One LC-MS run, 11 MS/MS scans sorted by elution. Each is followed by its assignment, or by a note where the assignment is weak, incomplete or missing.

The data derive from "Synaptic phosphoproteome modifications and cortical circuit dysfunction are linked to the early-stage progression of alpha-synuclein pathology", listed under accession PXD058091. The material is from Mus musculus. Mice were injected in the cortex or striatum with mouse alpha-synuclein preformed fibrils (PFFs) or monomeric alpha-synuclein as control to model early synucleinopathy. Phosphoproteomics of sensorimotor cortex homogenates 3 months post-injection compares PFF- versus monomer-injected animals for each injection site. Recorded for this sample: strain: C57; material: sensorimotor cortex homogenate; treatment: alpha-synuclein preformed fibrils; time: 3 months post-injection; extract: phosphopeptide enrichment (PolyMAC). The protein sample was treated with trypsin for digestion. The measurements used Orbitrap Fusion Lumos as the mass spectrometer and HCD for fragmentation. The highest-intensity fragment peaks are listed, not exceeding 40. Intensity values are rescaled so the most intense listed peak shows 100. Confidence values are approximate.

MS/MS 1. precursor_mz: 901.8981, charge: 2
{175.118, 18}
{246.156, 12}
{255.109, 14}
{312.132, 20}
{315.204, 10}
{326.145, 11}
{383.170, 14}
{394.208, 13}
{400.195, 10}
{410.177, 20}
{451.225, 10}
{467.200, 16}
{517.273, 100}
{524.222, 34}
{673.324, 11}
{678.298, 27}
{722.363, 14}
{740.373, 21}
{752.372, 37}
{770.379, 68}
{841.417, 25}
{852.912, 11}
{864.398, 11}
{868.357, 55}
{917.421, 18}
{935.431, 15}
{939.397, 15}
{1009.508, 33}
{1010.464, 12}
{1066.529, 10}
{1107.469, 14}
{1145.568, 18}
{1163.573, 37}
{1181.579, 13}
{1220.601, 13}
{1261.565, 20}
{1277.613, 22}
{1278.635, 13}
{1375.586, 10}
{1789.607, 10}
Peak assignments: 175.118 (y1); 246.156 (y2); 394.208 (int PGPAA); 410.177 (b7-H2O); 467.200 (b8-H2O); 517.273 (y5); 524.222 (b9-H2O); 673.324 (y7-H3PO4); 678.298 (b11-H2O); 770.379 (y8-H3PO4); 841.417 (y9-H3PO4); 852.912 (p-H3PO4++); 864.398 (b13); 868.357 (y8); 917.421 (b14-H2O); 935.431 (b14); 939.397 (y9); 1009.508 (y11-H3PO4); 1066.529 (y12-H3PO4); 1107.469 (y11); 1163.573 (y13-H3PO4); 1220.601 (y14-H3PO4); 1261.565 (y13); 1277.613 (y15-H3PO4); 1375.586 (y15)
Assignment: AGGGGGAGGPGPAAPSS(ph)PSSAR (85%) / AGGGGGAGGPGPAAPS(ph)SPSSAR (10%)
Modifications: phosphorylation on S17
Elemental formula: C69H112N25O30P
Taxon: Mus musculus

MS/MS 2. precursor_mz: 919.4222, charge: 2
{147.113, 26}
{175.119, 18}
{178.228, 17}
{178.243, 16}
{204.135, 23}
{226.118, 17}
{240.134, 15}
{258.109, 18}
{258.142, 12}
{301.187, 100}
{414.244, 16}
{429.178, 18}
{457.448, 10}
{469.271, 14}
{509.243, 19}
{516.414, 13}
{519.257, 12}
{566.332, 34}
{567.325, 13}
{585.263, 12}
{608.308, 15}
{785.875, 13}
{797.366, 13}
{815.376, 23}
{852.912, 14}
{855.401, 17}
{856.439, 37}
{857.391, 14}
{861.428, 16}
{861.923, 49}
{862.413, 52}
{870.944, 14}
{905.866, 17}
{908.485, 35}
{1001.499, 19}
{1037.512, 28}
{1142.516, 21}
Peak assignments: 147.113 (y1); 204.135 (y2); 226.118 (int APG); 258.109 (b2); 301.187 (y3); 469.271 (y5); 566.332 (y6); 855.401 (y16++); 908.485 (y10); 1037.512 (y11)
Assignment: QESFT(ph)KEPTSGPPAPGK (55%) / QES(ph)FTKEPTSGPPAPGK (45%)
Taxon: Mus musculus

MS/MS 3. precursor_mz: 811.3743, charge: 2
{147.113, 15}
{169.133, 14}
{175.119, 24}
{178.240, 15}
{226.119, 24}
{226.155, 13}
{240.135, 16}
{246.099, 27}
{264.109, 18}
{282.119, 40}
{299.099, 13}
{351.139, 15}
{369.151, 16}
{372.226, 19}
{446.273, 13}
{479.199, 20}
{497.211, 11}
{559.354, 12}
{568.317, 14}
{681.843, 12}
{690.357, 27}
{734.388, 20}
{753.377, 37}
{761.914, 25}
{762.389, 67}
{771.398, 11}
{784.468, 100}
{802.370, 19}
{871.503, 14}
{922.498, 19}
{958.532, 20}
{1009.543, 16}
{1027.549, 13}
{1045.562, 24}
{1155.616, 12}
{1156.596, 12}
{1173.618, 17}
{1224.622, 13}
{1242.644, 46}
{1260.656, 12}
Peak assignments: 175.119 (y1); 226.119 (int PGA); 264.109 (b3-H2O); 282.119 (b3); 351.139 (b4-H2O); 369.151 (b4); 446.273 (y4); 479.199 (b5-H2O); 497.211 (b5); 559.354 (y5); 690.357 (y14-H3PO4++); 762.389 (p-H3PO4++); 784.468 (y8); 802.370 (p-H2O++); 871.503 (y9); 958.532 (y10); 1027.549 (y11-H3PO4); 1155.616 (y12-H3PO4); 1242.644 (y13-H3PO4)
Assignment: GSHSQS(ph)SSPGALTLGR (90%) / GSHS(ph)QSSSPGALTLGR (5%)
Modifications: phosphorylation on S6
Elemental formula: C62H105N22O27P
Taxon: Mus musculus

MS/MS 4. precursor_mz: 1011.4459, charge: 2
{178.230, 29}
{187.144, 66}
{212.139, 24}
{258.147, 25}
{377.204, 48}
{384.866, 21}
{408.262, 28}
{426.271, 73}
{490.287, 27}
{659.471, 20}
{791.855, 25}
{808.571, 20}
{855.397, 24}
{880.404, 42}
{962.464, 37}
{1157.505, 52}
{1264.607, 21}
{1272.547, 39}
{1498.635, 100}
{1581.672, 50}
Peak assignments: 187.144 (a2); 258.147 (y2-H2O); 377.204 (y3); 426.271 (b4-H3PO4); 490.287 (y4); 855.397 (y15-H3PO4++); 880.404 (y7); 962.464 (p-H3PO4++); 1157.505 (y10); 1272.547 (y11); 1498.635 (y13); 1581.672 (y14-H3PO4)
Assignment: TIKT(ph)PEDGGYTC(cam)EITEK (98%)
Modifications: phosphorylation on T4 and carbamidomethylation on C12
Elemental formula: C82H133N20O35PS
Taxon: Mus musculus

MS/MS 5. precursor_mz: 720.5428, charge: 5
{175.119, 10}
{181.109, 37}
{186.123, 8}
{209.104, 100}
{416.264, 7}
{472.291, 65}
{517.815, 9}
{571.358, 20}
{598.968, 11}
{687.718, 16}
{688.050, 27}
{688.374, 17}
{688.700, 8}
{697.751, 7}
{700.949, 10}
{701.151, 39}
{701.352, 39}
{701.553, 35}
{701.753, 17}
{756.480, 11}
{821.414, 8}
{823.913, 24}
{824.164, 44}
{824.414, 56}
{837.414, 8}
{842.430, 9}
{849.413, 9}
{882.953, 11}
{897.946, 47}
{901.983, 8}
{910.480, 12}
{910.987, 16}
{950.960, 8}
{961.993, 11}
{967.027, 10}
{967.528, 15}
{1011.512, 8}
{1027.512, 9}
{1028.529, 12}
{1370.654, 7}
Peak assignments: 175.119 (y1); 181.109 (a2); 209.104 (b2); 472.291 (y4); 571.358 (y5); 700.949 (p-H3PO4^5); 756.480 (y7); 849.413 (y16-H3PO4++); 897.946 (y17-H3PO4++); 961.993 (y18-H3PO4++); 1011.512 (y19-H3PO4++)
Assignment: HAPGVSKEDAEEQTVKPGPEEAMS(ph)EEGKVPLSR (90%)
Modifications: phosphorylation on S24
Elemental formula: C148H241N42O58PS
Taxon: Mus musculus

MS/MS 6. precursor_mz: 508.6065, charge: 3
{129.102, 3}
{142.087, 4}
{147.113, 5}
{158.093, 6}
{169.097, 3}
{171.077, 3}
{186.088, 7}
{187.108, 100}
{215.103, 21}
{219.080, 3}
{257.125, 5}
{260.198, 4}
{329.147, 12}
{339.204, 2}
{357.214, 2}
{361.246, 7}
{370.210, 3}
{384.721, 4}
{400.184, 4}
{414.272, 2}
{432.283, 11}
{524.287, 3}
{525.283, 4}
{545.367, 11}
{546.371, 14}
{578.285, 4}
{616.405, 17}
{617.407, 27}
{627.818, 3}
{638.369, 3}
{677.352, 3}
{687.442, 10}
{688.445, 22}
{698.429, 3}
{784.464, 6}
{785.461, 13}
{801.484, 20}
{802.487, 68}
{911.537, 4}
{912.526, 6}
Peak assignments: 158.093 (y1-NH3); 578.285 (y10++); 627.818 (y11++); 677.352 (y12++)
Assignment: GIVVYTGDRTVMGR (60%)

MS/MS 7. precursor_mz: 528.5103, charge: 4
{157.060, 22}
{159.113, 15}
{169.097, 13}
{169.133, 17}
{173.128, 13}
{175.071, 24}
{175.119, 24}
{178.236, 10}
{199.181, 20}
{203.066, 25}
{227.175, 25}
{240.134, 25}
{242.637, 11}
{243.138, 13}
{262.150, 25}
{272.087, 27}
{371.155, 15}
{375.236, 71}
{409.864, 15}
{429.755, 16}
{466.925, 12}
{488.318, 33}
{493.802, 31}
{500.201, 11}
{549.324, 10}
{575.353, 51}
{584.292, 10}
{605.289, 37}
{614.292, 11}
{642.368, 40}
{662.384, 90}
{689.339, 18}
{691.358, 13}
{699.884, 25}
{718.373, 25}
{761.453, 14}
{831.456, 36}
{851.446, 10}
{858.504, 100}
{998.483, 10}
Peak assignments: 175.119 (y1); 584.292 (y6); 689.339 (b6); 851.446 (y9)
Assignment: VHAYFAPVT(ph)PPPAVAGSGHR (45%)

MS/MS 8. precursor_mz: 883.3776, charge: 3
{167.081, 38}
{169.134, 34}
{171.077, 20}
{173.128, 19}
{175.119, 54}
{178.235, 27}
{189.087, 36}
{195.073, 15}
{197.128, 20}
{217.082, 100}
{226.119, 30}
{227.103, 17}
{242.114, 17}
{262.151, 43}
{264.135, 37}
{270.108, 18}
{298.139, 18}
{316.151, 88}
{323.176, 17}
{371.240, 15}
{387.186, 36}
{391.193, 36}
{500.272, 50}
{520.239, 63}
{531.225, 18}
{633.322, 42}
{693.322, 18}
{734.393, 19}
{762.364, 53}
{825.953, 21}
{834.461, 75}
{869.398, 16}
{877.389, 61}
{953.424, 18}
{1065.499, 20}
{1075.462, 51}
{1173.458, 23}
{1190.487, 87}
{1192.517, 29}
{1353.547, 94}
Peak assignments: 169.134 (int PV-CO); 175.119 (y1); 189.087 (a2); 197.128 (int PV); 217.082 (b2); 242.114 (int SGP); 262.151 (y2); 298.139 (b3-H2O); 316.151 (b3); 391.193 (y3); 500.272 (b5); 520.239 (y4); 633.322 (y5); 762.364 (y6); 877.389 (y7); 1075.462 (y9-H3PO4); 1190.487 (y10-H3PO4); 1353.547 (y11-H3PO4)
Assignment: SEVIAVEESGPVYDS(ph)EDELEESR (99%)
Modifications: phosphorylation on S15
Elemental formula: C107H167N26O50P
Taxon: Mus musculus

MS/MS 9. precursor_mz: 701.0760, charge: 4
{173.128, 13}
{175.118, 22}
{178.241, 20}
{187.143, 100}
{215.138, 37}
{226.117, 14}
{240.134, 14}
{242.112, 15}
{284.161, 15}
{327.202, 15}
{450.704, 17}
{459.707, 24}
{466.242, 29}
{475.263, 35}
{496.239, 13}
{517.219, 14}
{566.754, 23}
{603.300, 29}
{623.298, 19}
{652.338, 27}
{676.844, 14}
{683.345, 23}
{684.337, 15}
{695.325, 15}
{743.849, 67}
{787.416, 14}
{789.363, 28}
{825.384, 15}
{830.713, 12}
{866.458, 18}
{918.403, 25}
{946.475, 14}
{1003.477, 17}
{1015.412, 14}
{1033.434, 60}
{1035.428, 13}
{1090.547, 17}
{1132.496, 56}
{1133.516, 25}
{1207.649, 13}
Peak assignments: 175.118 (y1); 187.143 (a2); 215.138 (b2); 226.117 (int QP); 242.112 (int PGS); 284.161 (b3-H3PO4); 450.704 (y8-H2O++); 459.707 (y8++); 466.242 (y4); 496.239 (y14+++); 517.219 (y9++); 566.754 (y10++); 603.300 (y5); 623.298 (y11++); 695.325 (y13++); 743.849 (y14++); 789.363 (y7); 918.403 (y8); 1015.412 (y9-H2O); 1033.434 (y9); 1132.496 (y10)
Assignment: TLS(ph)FDTSKLNQPGSIVDEGEHSFGR (45%) / TLSFDTS(ph)KLNQPGSIVDEGEHSFGR (35%) / TLSFDT(ph)SKLNQPGSIVDEGEHSFGR (20%)
Taxon: Mus musculus

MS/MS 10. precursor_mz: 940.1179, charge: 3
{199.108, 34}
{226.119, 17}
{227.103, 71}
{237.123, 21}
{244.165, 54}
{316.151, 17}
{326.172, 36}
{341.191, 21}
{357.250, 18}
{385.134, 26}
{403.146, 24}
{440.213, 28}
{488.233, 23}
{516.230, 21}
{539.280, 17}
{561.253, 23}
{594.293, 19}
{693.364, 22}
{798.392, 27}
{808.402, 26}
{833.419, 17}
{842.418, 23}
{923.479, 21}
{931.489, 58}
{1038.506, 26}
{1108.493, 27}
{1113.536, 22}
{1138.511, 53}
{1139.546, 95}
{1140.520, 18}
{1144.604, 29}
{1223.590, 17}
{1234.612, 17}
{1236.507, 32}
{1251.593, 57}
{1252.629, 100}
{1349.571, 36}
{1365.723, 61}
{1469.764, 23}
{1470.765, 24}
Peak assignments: 244.165 (y2); 316.151 (int DTV); 326.172 (int DLP); 341.191 (int RPS); 357.250 (y3); 403.146 (b3-H2O); 440.213 (int PEVN); 539.280 (int PEVNV); 594.293 (b6-H3PO4); 693.364 (b7-H3PO4); 808.402 (b8-H3PO4); 931.489 (y9); 1138.511 (b11-H3PO4); 1144.604 (y11); 1251.593 (b12-H3PO4); 1349.571 (b12); 1469.764 (y14); 1470.765 (y14 isotope)
Assignment: S(ph)PRPSSVDSQDLPEVNVGDTVAMLPK (50%) / SPRPS(ph)SVDSQDLPEVNVGDTVAMLPK (20%) / SPRPSS(ph)VDSQDLPEVNVGDTVAMLPK (20%)
Taxon: Mus musculus
Another precursor seems to contribute: EASDIILTDDNFTSIVK, 2+, precursor 940.98. Ions: 516.230 (b5); 923.479 (y8); 1038.506 (y9); 1365.723 (y12)

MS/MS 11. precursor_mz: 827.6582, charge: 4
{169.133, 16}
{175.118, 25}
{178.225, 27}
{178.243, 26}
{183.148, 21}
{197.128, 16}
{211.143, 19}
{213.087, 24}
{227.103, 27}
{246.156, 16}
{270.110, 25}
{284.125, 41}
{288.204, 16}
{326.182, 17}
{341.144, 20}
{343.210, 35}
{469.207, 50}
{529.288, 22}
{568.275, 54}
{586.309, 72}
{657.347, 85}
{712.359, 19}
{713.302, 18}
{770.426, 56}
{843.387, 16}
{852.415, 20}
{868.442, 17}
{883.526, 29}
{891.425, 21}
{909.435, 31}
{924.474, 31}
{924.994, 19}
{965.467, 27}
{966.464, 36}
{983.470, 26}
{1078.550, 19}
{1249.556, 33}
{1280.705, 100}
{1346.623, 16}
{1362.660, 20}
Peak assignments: 175.118 (y1); 183.148 (int LP-CO); 197.128 (b2-H3PO4); 211.143 (int LP); 213.087 (int PD); 246.156 (y2); 270.110 (int GPD); 284.125 (int PDA); 326.182 (y3-NH3); 341.144 (int GPDA); 343.210 (y3); 469.207 (int PADGQ); 529.288 (y4); 568.275 (int PADGQV); 586.309 (y5); 657.347 (y6); 713.302 (b8-H3PO4); 770.426 (y7); 883.526 (y8); 909.435 (b10-H3PO4); 966.464 (b11-H3PO4); 1249.556 (b14-H3PO4); 1280.705 (y12); 1362.660 (b15-H3PO4)
Assignment: T(ph)LDGEAGSPVGPDALPADGQVPATQLLAGWPAR (45%) / TLDGEAGS(ph)PVGPDALPADGQVPATQLLAGWPAR (40%)
Taxon: Mus musculus